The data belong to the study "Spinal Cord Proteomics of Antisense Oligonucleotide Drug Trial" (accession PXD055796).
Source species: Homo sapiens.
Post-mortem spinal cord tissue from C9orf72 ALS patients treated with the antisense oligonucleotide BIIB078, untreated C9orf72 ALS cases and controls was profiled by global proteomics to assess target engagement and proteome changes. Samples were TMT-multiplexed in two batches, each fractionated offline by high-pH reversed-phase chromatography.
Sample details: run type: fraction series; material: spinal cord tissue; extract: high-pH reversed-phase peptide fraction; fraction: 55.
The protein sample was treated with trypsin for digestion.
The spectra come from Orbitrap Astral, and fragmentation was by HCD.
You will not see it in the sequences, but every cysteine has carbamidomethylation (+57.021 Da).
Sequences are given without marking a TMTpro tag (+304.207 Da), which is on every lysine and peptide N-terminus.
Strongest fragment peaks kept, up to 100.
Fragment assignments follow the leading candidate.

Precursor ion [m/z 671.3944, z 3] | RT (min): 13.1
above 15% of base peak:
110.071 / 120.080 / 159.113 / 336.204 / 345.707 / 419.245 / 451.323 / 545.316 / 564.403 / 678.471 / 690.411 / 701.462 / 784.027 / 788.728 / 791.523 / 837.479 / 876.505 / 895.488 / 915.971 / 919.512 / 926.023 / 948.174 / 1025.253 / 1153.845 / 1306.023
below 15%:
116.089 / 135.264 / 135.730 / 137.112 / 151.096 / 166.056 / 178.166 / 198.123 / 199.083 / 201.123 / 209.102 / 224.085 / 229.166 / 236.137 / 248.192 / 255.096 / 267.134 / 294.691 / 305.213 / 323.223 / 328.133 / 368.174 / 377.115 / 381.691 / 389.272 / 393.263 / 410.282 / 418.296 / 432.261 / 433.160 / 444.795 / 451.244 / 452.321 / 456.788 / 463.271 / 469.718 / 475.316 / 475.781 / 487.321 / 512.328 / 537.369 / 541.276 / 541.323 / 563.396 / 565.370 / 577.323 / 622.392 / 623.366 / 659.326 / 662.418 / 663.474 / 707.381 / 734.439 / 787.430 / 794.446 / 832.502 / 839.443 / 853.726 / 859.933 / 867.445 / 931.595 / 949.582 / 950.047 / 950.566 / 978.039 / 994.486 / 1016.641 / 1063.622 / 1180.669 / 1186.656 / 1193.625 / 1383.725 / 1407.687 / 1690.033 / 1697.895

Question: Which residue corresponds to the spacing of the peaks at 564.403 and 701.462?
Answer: They sit 137.059 apart, and that matches histidine (H) (residue mass 137.059).

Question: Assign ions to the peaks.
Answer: 451.323 -> y1 +K; 564.403 -> y2 +I; 701.462 -> y3 +H; 832.502 -> y4 +M; 577.323 -> b3 +NGT; 690.411 -> b4 +L; 837.479 -> b5 +F; 950.566 -> b6 +I; 1180.669 -> b8 +MV; 662.418 -> a4; 368.174 -> int(VMH); 110.071 -> immonium H; 120.080 -> immonium F; 305.213 -> cleaved tag

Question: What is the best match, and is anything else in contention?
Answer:
  NGTLFIMVMHIK, confident

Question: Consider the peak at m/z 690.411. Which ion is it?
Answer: What appears at m/z 690.411 is b4, namely the first 4 residues (NGTL), charge 1+.